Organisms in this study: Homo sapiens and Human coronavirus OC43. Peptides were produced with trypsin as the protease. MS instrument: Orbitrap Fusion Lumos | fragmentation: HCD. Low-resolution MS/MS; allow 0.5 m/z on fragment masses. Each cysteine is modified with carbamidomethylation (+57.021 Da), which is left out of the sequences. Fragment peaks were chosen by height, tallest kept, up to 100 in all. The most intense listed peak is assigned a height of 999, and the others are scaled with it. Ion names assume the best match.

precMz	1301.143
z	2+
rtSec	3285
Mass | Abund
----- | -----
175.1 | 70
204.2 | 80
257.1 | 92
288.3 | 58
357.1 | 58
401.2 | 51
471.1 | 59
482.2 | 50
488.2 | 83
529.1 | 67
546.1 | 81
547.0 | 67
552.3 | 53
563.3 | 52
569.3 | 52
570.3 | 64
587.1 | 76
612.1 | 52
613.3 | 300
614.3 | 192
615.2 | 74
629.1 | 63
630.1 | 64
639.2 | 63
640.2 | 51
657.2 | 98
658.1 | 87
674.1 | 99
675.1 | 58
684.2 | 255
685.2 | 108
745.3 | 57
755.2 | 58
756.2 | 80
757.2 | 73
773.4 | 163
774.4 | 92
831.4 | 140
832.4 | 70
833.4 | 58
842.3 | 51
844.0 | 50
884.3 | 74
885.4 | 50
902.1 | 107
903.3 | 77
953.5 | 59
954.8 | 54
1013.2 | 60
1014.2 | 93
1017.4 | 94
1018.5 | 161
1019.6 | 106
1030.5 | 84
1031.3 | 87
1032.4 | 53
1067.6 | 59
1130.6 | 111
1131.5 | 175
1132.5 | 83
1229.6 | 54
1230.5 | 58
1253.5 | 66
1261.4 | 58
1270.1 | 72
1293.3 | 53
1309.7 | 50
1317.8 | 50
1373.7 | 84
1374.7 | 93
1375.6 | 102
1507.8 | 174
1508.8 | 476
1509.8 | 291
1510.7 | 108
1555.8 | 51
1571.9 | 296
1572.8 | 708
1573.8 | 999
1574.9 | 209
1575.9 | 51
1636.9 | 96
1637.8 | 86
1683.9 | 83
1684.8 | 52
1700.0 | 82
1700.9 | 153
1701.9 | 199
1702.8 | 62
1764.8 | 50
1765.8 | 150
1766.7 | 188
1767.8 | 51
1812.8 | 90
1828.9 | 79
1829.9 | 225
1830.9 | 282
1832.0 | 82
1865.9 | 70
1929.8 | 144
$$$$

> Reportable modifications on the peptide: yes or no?
Yes, modified as follows: oxidation on M17.

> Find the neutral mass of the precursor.
2600.271 Da, where the mass equals 2 times (m/z − 1.00728).

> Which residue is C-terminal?
Arginine, R.

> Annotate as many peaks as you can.
175.1	y1 +R
288.3	y2 +I
613.3	y5 +PEV
684.2	y6 +A
831.4	y7 +M[Oxidation]
1017.4	y8 +W
1130.6	y9 +L
1229.6	y10 +V
1373.7	y12 +GS
1571.9	y14 +PT
1700.0	y15 +Q
1828.9	y16 +E
546.1	b5
674.1	b6 +Q
773.4	b7 +V
1030.5	b9 +EQ
529.1	b5-NH3
657.2	b6-NH3
755.2	b7-H2O
756.2	b7-NH3
884.3	b8-H2O
745.3	a7
685.2	y6 M+1
774.4	b7 M+1
832.4	y7 M+1

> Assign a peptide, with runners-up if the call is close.
WSGSQQVEQPTGSVLWM[Oxidation]APEVIR (99%)

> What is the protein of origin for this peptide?
RAF proto-oncogene serine/threonine-protein kinase (RAF1, P04049, Homo sapiens), residues 496 to 518.

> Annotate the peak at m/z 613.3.
It is y5 at m/z 613.3: the last 5 residues (PEVIR), charge 1+.

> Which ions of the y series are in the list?
y1, y2, y5, y6, y7, y8, y9, y10, y12, y14, y15 and y16.

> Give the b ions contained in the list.
b5, b6, b7 and b9.